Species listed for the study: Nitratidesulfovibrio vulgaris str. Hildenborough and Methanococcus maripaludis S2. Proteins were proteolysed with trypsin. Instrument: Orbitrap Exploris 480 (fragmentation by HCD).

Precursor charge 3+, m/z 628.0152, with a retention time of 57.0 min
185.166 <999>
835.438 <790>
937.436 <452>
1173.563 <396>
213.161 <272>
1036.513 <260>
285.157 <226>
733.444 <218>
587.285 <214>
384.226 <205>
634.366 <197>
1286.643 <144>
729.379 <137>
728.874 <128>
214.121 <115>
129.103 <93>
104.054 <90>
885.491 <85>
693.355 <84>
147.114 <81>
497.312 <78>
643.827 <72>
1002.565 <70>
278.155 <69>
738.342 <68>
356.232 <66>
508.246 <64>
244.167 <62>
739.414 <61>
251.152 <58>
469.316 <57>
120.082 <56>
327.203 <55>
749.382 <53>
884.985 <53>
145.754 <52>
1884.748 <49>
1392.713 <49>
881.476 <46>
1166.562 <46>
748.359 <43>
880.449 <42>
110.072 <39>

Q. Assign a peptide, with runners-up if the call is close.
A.
  LVGGVAVIHVGAATETEMK (secure)

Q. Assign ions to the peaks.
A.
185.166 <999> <a2>
835.438 <790> <y17++>
937.436 <452> <y9>
1173.563 <396> <y11>
213.161 <272> <b2>
1036.513 <260> <y10>
285.157 <226> <GGVA internal>
733.444 <218> <?>
587.285 <214> <y11++>
384.226 <205> <?>
634.366 <197> <?>
1286.643 <144> <y12>
729.379 <137> <y14++ isotope>
728.874 <128> <y14++>
214.121 <115> <VGG internal>
129.103 <93> <y1-H2O>
104.054 <90> <Imm-M>
885.491 <85> <?>
693.355 <84> <y13++>
147.114 <81> <y1>
497.312 <78> <b6>
643.827 <72> <y12++>
1002.565 <70> <?>
278.155 <69> <y2>
738.342 <68> <y6>
356.232 <66> <?>
508.246 <64> <y4>
244.167 <62> <?>
739.414 <61> <?>
251.152 <58> <IH internal>
469.316 <57> <a6>
120.082 <56> <?>
327.203 <55> <b4>
749.382 <53> <?>
884.985 <53> <?>
145.754 <52> <?>
1884.748 <49> <?>
1392.713 <49> <?>
881.476 <46> <?>
1166.562 <46> <?>
748.359 <43> <?>
880.449 <42> <?>
110.072 <39> <Imm-H>

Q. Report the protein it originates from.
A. Chaperonin GroEL (groEL, Q72AL6, Nitratidesulfovibrio vulgaris), residues 372 to 390.

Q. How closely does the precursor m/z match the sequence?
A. Calculation gives m/z 628.0083, hence an error of +11.0 ppm.

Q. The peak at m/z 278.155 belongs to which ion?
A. m/z 278.155 is due to y2, that is, the last 2 residues (MK), charge 1+.

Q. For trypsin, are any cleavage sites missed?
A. There are none.